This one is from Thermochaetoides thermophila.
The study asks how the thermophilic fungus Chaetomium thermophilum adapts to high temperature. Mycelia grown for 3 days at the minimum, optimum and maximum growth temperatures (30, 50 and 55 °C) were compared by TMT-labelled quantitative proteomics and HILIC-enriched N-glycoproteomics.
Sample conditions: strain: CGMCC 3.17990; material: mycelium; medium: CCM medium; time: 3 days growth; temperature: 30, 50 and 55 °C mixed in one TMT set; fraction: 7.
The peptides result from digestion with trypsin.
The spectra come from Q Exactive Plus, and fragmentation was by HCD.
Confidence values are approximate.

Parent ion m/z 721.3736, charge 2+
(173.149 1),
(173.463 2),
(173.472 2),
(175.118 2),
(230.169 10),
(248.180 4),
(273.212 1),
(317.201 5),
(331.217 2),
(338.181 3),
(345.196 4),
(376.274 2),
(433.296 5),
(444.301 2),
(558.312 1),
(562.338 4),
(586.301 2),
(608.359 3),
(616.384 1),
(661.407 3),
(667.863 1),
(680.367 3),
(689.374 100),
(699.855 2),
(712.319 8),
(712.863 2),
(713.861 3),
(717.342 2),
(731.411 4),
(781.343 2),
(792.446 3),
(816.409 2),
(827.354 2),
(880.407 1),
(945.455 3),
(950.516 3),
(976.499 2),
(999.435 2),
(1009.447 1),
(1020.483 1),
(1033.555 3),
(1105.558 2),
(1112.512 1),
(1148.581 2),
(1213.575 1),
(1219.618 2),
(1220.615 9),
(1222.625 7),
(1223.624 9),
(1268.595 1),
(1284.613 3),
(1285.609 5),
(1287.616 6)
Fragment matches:
376.27  y1 +K(tmt)
433.30  y2 +G
562.34  y3 +E
661.41  y4 +V
792.45  y5 +M
950.52  y7 +GT
345.20  b1 +(tmt)-D
781.34  b5
880.41  b6 +V
1009.45  b7 +E
1033.56  y8-CH4SO
586.30  b4-CH4SO
717.34  b5-CH4SO
816.41  b6-CH4SO
945.46  b7-CH4SO
317.20  a1
689.37  parent-CH4SO^2
712.86  parent-NH3^2
230.17  intact tag
Best hit: (tmt)-DM(ox)GTMVEGK(tmt) (prob. 0.90)
PTMs: a TMT 6/10/11-plex tag on the N-terminus, oxidation on M2 and a TMT 6/10/11-plex tag on K9
Chemical formula: C54[13C]8H106N12[15N]2O20S2
Calculated monoisotopic mass: 1440.7358 Da
Error: -2.2 ppm
Share of listed intensity explained: 61%
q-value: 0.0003
Protein: Elongation factor 1-alpha (CTHT_0042620, G0SAK6)
Protein positions: 529-537
Neutral mass: 1440.733 Da
Order not shown by the fragments: G3-T4